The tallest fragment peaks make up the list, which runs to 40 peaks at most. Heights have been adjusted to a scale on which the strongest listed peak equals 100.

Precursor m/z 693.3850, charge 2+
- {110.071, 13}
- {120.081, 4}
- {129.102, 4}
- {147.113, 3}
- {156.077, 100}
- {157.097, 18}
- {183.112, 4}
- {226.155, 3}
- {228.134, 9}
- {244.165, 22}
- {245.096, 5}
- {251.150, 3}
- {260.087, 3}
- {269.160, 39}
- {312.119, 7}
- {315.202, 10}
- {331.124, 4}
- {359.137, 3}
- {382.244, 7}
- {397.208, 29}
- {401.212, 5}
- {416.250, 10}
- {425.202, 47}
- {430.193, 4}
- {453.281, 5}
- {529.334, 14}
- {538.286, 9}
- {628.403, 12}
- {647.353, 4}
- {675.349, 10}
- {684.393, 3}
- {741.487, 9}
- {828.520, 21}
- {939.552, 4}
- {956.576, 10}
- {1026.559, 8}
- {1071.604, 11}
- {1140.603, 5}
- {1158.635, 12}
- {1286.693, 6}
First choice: GVASDQSLVLTAPK
Confidence: 0.99
Modifications: none; Calculated mass: 1384.7562 Da; Mass error: -0.5 ppm; Share of listed intensity explained: 34%; Bonds covered: 11 of 13; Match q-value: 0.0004; Cleavage: one end was not made by the enzyme
Fragment matches:
m/z 129.102: a2
m/z 147.113: y1
m/z 157.097: b2
m/z 226.155: y2-H2O
m/z 228.134: b3
m/z 244.165: y2
m/z 315.202: y3
m/z 331.124: int SDQ
m/z 416.250: y4
m/z 430.193: b5
m/z 529.334: y5
m/z 628.403: y6
m/z 741.487: y7
m/z 828.520: y8
m/z 939.552: y9-NH3
m/z 956.576: y9
m/z 1158.635: y11

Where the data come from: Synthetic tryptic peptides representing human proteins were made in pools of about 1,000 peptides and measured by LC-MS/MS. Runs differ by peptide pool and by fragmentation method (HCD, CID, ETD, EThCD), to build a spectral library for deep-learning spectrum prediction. Recorded for this sample: run type: standard; material: synthetic tryptic peptide pool. The peptide ions were fragmented by HCD; the mass spectrometer was Orbitrap Fusion ETD. The peptides are synthetic standards.